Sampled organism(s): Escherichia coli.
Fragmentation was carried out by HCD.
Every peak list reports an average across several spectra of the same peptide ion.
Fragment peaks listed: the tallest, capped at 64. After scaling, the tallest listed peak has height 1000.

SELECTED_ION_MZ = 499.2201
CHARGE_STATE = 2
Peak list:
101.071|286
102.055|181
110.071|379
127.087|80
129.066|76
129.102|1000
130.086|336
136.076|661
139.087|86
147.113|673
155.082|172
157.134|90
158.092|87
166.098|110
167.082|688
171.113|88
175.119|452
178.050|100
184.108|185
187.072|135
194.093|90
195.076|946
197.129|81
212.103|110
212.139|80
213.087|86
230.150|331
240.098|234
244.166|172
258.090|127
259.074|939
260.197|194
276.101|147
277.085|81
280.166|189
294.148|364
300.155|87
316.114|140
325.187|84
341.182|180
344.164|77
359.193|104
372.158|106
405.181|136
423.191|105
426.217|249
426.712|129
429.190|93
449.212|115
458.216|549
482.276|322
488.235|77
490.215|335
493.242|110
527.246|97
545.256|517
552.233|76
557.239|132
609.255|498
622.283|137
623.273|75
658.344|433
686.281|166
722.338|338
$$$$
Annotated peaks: y1 +K 147.113; y2 +M[Oxidation] 294.148; y3 +E 423.191; y4 +E 552.233; y5 +G 609.255; y6 +L 722.338; b2 +QM[Oxidation] 276.101; y1-H2O 129.102; y1-NH3 130.086; y2-CH4SO 230.150; y3-CH4SO 359.193; y3-H2O 405.181; y4-CH4SO 488.235; y5-CH4SO 545.256; y6-CH4SO 658.344; b2-CH4SO 212.103; b2-H2O 258.090; b2-NH3 259.074; b3-CH4SO 325.187; b3-NH3 372.158; b5-H2O 557.239; b6-H2O 686.281; a1 101.071; precursor-H2O 2+ 490.215; internal LGE 300.155; internal GEE 316.114; immonium E 102.055
Putative peptide: QM[Oxidation]LGEEM[Oxidation]K (99%)
Modifications: oxidation on M2 and oxidation on M7
Chemical formula: C39H68N10O16S2
Backbone bonds with an ion: 6 of 7
Taxon: Escherichia coli